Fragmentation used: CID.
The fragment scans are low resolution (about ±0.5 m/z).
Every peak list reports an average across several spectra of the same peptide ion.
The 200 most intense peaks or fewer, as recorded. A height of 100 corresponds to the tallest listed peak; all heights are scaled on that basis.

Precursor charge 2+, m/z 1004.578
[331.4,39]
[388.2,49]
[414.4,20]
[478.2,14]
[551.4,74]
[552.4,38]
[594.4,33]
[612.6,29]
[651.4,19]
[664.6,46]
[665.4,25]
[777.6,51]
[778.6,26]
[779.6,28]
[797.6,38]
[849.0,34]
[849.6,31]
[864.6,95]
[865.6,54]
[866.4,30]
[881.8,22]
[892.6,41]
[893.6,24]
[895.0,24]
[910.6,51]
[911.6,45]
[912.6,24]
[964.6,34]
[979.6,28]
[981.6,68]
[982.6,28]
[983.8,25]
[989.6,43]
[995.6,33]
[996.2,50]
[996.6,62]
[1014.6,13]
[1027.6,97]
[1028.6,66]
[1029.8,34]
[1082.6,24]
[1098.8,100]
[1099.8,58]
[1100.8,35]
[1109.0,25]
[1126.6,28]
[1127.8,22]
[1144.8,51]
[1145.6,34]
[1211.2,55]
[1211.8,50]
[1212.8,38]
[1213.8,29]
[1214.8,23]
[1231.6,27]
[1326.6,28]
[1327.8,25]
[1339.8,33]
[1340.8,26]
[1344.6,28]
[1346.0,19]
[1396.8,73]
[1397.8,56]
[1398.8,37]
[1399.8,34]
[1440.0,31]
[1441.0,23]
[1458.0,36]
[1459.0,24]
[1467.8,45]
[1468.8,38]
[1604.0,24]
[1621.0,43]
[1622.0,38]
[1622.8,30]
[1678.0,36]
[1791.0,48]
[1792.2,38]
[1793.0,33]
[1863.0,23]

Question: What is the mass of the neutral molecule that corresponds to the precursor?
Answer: 2007.141 Da, found by subtracting 1.00728 from the m/z and multiplying the difference by 2.

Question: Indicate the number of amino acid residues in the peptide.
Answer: Residue count: 20.

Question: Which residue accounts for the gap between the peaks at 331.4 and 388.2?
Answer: The residue matching the gap of 56.8 is glycine (G), residue mass 57.0.

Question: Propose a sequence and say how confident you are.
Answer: VLVTGAAGQIAYSLLYGIAK (very high)

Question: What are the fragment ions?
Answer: y10 = 1098.8, y9 = 1027.6, y8 = 864.6, y5 = 551.4, y13 = 1396.8, b11 = 981.6, y9 iso1 = 1028.6, y10 iso1 = 1099.8, y13 iso1 = 1397.8, y8 iso1 = 865.6, b12 = 1144.8, b10 = 910.6, y7 = 777.6, y11 = 1211.8, y4 = 388.2, b18 = 1791.0, y6 = 664.6, y14 = 1467.8, b16 = 1621.0, b10-H2O = 892.6, y3 = 331.4, y14 iso1 = 1468.8, y11 iso1 = 1212.8, b9 = 797.6, b18 iso1 = 1792.2, b16 iso1 = 1622.0, b17 = 1678.0, b15 = 1458.0, y17 2+ = 849.0, precursor-H2O 2+ = 995.6, y12 = 1339.8, b7-H2O = 594.4, b7 = 612.6, b12-H2O = 1126.6, b14 = 1344.6, b11 iso1 = 982.6, b9-H2O = 779.6, b13 = 1231.6, y7 iso1 = 778.6, y12 iso1 = 1340.8, y6 iso1 = 665.4, b15 iso1 = 1459.0, b16-NH3 = 1604.0, b8-H2O = 651.4